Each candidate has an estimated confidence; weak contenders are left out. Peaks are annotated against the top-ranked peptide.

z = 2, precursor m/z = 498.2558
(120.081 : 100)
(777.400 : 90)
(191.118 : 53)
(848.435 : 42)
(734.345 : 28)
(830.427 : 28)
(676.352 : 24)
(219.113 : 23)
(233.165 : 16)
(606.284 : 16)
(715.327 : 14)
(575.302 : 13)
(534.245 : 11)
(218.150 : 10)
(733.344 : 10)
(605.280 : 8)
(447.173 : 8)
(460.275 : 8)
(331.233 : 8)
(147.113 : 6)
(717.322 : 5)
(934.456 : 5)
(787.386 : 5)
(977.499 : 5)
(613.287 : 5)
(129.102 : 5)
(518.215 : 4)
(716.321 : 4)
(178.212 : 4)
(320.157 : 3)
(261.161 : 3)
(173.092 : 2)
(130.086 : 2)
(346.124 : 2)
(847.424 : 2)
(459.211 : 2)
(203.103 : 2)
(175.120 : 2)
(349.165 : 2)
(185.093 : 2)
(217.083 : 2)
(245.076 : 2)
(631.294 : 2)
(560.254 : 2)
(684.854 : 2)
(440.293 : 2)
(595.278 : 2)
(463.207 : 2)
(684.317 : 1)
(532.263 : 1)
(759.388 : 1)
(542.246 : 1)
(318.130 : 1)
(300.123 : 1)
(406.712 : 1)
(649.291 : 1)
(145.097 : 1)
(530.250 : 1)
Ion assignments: {"120.081": "immonium F", "129.102": "y1-H2O", "130.086": "y1-NH3", "145.097": "internal-AT-CO", "147.113": "y1", "173.092": "internal-AT", "185.093": "internal-TT-H2O", "191.118": "a2", "203.103": "internal-TT", "217.083": "internal-TD", "218.150": "y2", "219.113": "b2", "245.076": "internal-DE", "318.130": "internal-TTD", "320.157": "b3", "331.233": "y3", "346.124": "internal-TDE", "447.173": "internal-TTDE", "459.211": "internal-TDEL", "460.275": "y4", "575.302": "y5", "676.352": "y6", "759.388": "y7-H2O", "777.400": "y7", "830.427": "y8-H2O", "848.435": "y8"}
First choice: FATTDELAK
Certainty: secure, 99%
PTMs: none; Elemental formula: C44H70N10O16; Calculated mass: 994.4971 Da; Precursor mass error: -0.1 ppm; Share of listed intensity explained: 72%; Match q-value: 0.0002; Protein match: Protein CDV3 homolog (LOC113504094, A0A7E5WMP0); Order taken from the database: none

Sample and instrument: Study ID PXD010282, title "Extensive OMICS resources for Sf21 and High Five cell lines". The study's record names Spodoptera frugiperda and Trichoplusia ni. The sample was digested using trypsin. Fragment m/z values are singly charged equivalents where a charge could be assigned, and as recorded otherwise.